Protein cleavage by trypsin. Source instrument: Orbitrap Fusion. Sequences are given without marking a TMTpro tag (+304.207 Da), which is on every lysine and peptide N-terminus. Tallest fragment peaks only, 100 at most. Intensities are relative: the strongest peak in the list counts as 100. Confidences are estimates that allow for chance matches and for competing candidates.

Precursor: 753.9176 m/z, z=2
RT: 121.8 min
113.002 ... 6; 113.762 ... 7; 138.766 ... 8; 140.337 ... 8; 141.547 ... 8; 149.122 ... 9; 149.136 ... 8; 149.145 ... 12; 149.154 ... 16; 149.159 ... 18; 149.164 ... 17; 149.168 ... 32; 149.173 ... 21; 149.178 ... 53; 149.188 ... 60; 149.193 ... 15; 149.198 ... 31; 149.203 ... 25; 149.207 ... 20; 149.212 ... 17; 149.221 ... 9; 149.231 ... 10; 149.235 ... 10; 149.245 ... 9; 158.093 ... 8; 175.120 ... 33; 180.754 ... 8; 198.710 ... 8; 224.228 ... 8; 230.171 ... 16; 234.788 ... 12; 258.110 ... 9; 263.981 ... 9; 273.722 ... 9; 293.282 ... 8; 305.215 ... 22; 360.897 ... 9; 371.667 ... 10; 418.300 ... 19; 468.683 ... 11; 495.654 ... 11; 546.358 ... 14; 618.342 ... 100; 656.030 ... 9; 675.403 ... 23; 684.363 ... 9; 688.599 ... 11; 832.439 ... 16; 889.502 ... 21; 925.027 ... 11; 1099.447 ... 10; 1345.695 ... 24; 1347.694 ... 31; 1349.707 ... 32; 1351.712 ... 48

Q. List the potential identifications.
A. IQEVDAQMLR - 99%

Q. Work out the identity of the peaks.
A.
mz,ion
158.093,y1-NH3
175.120,y1
305.215,intact tag
418.300,b1
546.358,b2
618.342,y5
675.403,b3
832.439,y7
889.502,b5

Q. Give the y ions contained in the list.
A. y1, y5 and y7.